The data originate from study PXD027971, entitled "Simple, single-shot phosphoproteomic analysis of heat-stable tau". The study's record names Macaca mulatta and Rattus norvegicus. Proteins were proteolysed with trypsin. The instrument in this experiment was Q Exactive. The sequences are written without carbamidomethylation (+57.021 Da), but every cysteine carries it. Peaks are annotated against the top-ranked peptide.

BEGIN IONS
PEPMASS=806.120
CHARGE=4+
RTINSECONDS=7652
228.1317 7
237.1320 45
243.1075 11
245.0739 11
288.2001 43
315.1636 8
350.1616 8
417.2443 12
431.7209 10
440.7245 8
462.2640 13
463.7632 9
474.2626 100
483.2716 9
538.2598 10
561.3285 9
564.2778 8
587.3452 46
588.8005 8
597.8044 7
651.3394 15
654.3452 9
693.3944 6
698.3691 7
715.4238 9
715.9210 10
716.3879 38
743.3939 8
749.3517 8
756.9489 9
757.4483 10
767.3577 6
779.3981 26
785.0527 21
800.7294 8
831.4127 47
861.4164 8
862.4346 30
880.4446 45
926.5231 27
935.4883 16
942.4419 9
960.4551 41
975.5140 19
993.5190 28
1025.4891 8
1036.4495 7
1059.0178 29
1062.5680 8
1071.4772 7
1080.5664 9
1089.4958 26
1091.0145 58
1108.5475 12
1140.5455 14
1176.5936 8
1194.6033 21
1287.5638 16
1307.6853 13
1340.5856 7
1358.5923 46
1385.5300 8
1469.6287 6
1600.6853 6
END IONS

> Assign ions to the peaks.
| m/z | ion |
|---|---|
| 288.2001 | y2 |
| 417.2443 | y3 |
| 474.2626 | y4 |
| 587.3452 | y5 |
| 716.3879 | y6 |
| 831.4127 | y7 |
| 960.4551 | y8 |
| 1089.4958 | y9 |
| 1385.5300 | y11 |
| 538.2598 | b5 |
| 651.3394 | b6 |
| 779.3981 | b7 |
| 880.4446 | b8 |
| 440.7245 | b8 2+ |
| 993.5190 | b9 |
| 1080.5664 | b10 |
| 1194.6033 | b11 |
| 597.8044 | b11 2+ |
| 1307.6853 | b12 |
| 654.3452 | b12 2+ |
| 942.4419 | y8-H2O |
| 1071.4772 | y9-H2O |
| 1287.5638 | y11-H3PO4 |
| 1358.5923 | y12-H3PO4 |
| 1600.6853 | y14-H3PO4 |
| 862.4346 | b8-H2O |
| 431.7209 | b8-H2O 2+ |
| 975.5140 | b9-H2O |
| 1176.5936 | b11-H2O |
| 588.8005 | b11-H2O 2+ |
| 228.1317 | internal-NL |
| 243.1075 | internal-NQ |
| 245.0739 | internal-ED |
| 315.1636 | internal-ISN |

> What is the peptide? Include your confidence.
  IAESHLQTISNLSENQAS[Phospho]EEEDELGELR (prob. 0.98)

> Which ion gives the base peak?
The peak at m/z 474.2626 is assigned to y4, which represents the last 4 residues (GELR), charge 1+.